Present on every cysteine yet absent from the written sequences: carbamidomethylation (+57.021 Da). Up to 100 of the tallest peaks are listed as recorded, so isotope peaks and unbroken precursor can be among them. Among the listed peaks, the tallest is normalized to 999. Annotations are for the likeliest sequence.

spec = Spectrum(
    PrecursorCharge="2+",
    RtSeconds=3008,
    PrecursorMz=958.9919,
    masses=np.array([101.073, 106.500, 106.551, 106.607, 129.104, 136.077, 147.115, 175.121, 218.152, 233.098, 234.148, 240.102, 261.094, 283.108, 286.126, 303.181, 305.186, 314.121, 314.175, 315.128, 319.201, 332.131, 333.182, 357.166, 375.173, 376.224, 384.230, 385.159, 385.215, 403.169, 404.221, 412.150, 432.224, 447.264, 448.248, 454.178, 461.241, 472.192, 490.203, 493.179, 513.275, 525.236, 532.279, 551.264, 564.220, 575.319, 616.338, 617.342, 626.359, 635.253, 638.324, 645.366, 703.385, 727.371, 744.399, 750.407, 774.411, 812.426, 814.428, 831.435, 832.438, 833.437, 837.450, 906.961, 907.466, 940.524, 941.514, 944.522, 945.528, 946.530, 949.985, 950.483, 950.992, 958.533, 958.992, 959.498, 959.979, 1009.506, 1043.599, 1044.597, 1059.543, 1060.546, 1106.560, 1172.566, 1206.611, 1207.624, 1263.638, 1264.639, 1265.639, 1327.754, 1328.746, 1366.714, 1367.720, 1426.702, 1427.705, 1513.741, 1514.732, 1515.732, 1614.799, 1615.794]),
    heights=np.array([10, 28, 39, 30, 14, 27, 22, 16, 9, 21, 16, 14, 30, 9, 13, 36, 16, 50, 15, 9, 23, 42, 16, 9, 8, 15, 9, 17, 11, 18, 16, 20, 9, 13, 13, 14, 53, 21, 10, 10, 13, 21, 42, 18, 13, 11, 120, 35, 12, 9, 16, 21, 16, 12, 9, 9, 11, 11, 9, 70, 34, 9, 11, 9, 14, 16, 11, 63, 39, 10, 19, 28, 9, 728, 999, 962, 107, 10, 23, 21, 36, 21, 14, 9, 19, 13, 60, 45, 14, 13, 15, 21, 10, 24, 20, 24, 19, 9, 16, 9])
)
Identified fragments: 175.121 = y1 +R | 303.181 = y2 +Q | 432.224 = y3 +E | 1366.714 = y11 | 551.264 = b5 | 1614.799 = b14 | 814.428 = b8-18 | 949.985 = p-18^2+ | 950.483 = p-17^2+ | 958.992 = p^2+ | 101.073 = immonium Q | 136.077 = immonium Y | 950.992 = p-17^2+ iso1 | 959.498 = p^2+ iso1 | 1367.720 = y11 iso1 | 1615.794 = b14 iso1
Best candidate: GSSYRPAIFYLTEEQR
Posterior probability: 0.90
Molecular formula: C86H129N23O27; Calculated mass: 1915.9428 Da; Precursor error: +13.8 ppm; Backbone bonds with an ion: 4 of 15; From protein: Peptide methionine sulfoxide reductase MsrA (msrA, A0AAW9KD16); Location: 95-110; Neutral mass: 1915.969 Da
Looks chimeric with: EMAASYGFDISQPAETAK [z=2] - 147.115 = y1 | 218.152 = y2 | 261.094 = b2 | 319.201 = y3 | 332.131 = b3 | 403.169 = b4 | 448.248 = y4 | 490.203 = b5 | 616.338 = y6 | 744.399 = y7 | 831.435 = y8 | 1059.543 = y10 | 1206.611 = y11 | 1263.638 = y12 | 1426.702 = y13 | 1513.741 = y14

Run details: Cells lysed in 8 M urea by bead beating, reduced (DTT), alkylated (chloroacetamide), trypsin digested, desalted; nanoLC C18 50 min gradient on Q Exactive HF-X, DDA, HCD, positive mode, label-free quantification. Recorded for this sample: material: bacterial cells; medium: meat simulation medium; time: exponential growth phase. Proteins were digested with trypsin. Spectra from Q Exactive HF-X, fragmentation method HCD.